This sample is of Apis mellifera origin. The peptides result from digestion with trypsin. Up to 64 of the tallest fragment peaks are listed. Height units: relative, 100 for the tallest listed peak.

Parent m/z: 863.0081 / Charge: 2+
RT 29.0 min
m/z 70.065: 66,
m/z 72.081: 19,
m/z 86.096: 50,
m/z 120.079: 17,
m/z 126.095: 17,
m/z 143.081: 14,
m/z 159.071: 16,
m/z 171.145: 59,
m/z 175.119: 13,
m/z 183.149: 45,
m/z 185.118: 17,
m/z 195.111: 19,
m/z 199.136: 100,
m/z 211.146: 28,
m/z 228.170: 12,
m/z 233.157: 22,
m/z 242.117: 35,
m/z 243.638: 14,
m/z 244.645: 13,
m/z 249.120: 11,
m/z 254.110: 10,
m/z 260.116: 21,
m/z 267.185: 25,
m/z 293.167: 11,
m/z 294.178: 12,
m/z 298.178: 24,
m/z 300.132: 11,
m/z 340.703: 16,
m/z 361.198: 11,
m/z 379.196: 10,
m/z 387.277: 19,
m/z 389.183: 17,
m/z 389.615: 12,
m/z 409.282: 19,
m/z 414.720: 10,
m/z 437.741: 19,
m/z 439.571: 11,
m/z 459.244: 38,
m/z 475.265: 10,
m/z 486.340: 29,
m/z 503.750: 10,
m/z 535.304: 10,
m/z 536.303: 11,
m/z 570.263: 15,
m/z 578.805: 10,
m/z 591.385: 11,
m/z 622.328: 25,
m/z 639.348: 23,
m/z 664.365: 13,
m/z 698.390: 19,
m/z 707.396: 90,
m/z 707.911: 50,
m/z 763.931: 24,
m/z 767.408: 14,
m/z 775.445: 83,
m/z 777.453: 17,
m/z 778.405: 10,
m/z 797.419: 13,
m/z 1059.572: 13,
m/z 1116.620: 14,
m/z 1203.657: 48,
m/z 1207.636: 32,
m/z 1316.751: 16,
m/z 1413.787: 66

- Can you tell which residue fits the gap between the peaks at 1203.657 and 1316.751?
  A gap of 113.094 fits leucine or isoleucine (L/I), residue mass 113.084.

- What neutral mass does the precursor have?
  The value is 1724.002 Da, the product of (m/z − 1.00728) and 2.

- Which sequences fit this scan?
  VVLPLSGGNIGTMVLVR
Assignment confidence: 99%

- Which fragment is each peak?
    707.40 y14^2
  775.45 y7
  70.07 Imm-P
  1413.79 y14
  171.15 a2
  86.10 Imm-L/I
  1203.66 y12
  183.15 internal LP-CO
  486.34 y4
  211.15 internal LP
  298.18 internal PLS
  763.93 y15^2
  387.28 y3
  409.28 b4
  72.08 Imm-V
  698.39 y14-H2O^2
  389.18 internal GTMV
  1316.75 y13
  1116.62 y11
  175.12 y1
  591.39 b6-H2O

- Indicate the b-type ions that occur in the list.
  b4.

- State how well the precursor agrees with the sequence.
  Theoretical m/z = 863.0082, thus error = -0.1 ppm.

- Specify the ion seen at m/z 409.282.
  The peak at m/z 409.282 is b4: the first 4 residues (VVLP), charge 1+.